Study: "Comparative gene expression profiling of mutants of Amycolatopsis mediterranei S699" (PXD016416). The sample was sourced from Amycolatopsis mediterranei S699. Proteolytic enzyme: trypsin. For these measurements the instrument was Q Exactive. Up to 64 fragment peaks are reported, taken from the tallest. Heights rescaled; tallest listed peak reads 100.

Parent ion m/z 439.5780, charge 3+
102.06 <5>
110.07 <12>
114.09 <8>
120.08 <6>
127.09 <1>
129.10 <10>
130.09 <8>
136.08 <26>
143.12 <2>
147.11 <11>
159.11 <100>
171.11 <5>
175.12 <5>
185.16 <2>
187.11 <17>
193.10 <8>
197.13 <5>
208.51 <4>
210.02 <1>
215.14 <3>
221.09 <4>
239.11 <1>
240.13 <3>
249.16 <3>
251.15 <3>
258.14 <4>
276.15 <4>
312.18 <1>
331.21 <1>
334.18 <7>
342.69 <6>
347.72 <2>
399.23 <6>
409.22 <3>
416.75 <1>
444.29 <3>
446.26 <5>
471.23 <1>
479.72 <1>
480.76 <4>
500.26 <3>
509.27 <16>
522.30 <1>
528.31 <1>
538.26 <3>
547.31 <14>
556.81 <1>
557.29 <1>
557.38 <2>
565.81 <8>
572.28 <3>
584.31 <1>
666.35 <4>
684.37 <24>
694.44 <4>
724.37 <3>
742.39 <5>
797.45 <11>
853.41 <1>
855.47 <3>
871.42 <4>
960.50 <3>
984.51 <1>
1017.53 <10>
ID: SVIGYLHTGIEK
Certainty: very high
PTMs: none; Molecular formula: C60H97N15O18; Calculated monoisotopic mass: 1315.7136 Da; Intensity explained: 80%; Backbone bonds with an ion: 9 of 11; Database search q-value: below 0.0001; Protein match: NADH-quinone oxidoreductase subunit D (nuoD, A0A9R0U5Z0); Location: 92-103; Organism: Amycolatopsis mediterranei; Observed mass: 1315.712 Da; Residues the ladder does not order: S1-V2, G9-I10
Assignments: 159.11 = a2 | 136.08 = imm(Y) | 684.37 = y6 | 187.11 = b2 | 509.27 = y9²⁺ | 547.31 = y5 | 110.07 = imm(H) | 147.11 = y1 | 797.45 = y7 | 129.10 = y1-H2O | 1017.53 = y9 | 130.09 = y1-NH3 | 193.10 = int GY-CO | 565.81 = y10²⁺ | 334.18 = y6-NH3²⁺ | 342.69 = y6²⁺ | 399.23 = y7²⁺ | 171.11 = int IG | 102.06 = imm(E) | 446.26 = y4 | 666.35 = y6-H2O | 276.15 = y2 | 221.09 = int GY | 258.14 = y2-H2O | 480.76 = y8²⁺ | 960.50 = y8 | 500.26 = y9-H2O²⁺ | 251.15 = int LH | 409.22 = int LHTG | 143.12 = int IG-CO | 471.23 = int GYLH | 239.11 = int HT | 556.81 = y10-H2O²⁺ | 557.29 = y10-NH3²⁺